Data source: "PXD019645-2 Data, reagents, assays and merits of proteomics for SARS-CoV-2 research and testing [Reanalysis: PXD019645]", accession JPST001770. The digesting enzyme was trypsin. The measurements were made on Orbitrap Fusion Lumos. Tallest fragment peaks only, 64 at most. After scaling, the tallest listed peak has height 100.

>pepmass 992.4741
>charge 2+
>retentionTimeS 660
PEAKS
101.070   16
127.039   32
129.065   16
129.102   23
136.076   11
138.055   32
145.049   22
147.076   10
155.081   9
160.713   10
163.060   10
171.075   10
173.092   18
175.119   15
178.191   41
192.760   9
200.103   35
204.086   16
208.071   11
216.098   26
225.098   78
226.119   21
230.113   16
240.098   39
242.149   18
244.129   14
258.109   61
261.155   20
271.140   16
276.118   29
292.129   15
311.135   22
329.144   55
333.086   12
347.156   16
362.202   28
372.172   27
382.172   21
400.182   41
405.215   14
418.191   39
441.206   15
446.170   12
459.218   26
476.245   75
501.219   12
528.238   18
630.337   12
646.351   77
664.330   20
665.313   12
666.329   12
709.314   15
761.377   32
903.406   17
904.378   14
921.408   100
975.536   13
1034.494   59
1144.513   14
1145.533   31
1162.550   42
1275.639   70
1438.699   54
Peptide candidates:
#1 SSTAAQYLQIC(cam)DGINTNK (0.99)
Mods: carbamidomethylation on C11
Calculated mass: 1982.9368 Da
Precursor mass error: -1.6 ppm
Share of listed intensity explained: 68%
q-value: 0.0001
Order taken from the database: S1-T3, G13-I14, N17-K18
Peak labels:
ion	m/z
y2	261.155
y3	362.202
y4	476.245
y6	646.351
y7	761.377
y8	921.408
y9	1034.494
y10	1162.550
y11	1275.639
y12	1438.699
b3	276.118
b4	347.156
b5	418.191
b7	709.314
y1-H2O	129.102
y2-NH3	244.129
y4-NH3	459.218
y8-H2O	903.406
y8-NH3	904.378
y10-NH3	1145.533
b3-H2O	258.109
b4-H2O	329.144
b5-H2O	400.182
b6-H2O	528.238
a2	147.076
int TA-H2O	155.081
int TA	173.092
int AQ	200.103
int NT	216.098
int LQ	242.149
int AAQ	271.140
int QY	292.129
int C(cam)DG	333.086
int QYL	405.215
int IC(cam)DG	446.170
imm(Q)	101.070
imm(Y)	136.076